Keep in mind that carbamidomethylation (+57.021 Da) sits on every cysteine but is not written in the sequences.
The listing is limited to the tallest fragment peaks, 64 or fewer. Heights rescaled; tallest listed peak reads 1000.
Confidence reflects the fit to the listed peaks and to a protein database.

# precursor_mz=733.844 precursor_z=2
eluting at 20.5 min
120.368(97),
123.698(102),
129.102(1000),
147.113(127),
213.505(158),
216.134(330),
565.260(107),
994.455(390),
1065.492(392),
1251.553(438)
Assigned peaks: 147.113 -> y1 +K, 565.260 -> y5, 994.455 -> y10, 1065.492 -> y11 +A, 1251.553 -> y13 +GE, 216.134 -> b2 +SK, 129.102 -> y1-H2O
Putative IDs:
#1 SKGEAGTGDVSEAMK 0.90
Modifications: none
Intensity explained: 89%
From protein: Pyridoxal 5'-phosphate synthase subunit PdxS (pdxS, A0AAD3X558)
Protein positions: 151-165
Neutral mass: 1465.673 Da
Stretches of unproven order: S1-K2, G3-E4, G6-V10, S11-M14

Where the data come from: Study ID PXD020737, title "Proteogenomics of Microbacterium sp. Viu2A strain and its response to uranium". Sample species: Microbacterium sp. Conditions of this sample: strain: Viu2A. The digest was prepared with trypsin. Data acquired on Q Exactive HF.